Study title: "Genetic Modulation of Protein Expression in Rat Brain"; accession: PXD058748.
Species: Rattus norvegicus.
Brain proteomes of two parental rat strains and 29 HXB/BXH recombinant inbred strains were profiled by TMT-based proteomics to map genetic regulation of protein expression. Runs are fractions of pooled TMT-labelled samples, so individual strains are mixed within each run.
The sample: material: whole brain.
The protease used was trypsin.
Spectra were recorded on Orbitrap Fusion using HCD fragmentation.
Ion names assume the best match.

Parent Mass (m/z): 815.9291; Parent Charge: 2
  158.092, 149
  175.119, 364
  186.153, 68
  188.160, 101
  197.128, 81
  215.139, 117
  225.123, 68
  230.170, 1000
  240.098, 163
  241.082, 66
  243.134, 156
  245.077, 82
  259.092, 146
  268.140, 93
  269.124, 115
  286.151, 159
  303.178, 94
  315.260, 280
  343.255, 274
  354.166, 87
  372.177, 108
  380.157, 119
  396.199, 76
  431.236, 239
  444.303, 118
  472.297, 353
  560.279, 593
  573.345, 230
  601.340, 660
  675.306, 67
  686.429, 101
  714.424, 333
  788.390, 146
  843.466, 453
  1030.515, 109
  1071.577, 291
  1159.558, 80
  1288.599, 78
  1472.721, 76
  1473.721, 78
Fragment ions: cleaved tag at 230.170; b3 at 601.340; y4 at 560.279; b5 at 843.466; y1 at 175.119; b2 at 472.297; b4 at 714.424; b7 at 1071.577; a1 at 315.260; b1 at 343.255; y3 at 431.236; a3 at 573.345; y2-NH3 at 286.151; internal EL at 243.134; y1-NH3 at 158.092; y6 at 788.390; internal EE at 259.092; a2 at 444.303; internal EL-CO at 215.139; y8 at 1030.515; internal EEL at 372.177; a4 at 686.429; y2 at 303.178; internal EEL-H2O at 354.166; internal DE at 245.077; y9 at 1159.558; y10 at 1288.599; internal EL-H2O at 225.123; y5 at 675.306; internal EE-H2O at 241.082
Best candidate: (tmt)-LEELELDEQQR
Posterior probability: 0.99
Calculated monoisotopic mass: 1629.8413 Da
Explained intensity: 88%
Cleavages seen: 10 of 10
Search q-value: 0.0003
Taxon: Rattus norvegicus
Neutral mass: 1629.844 Da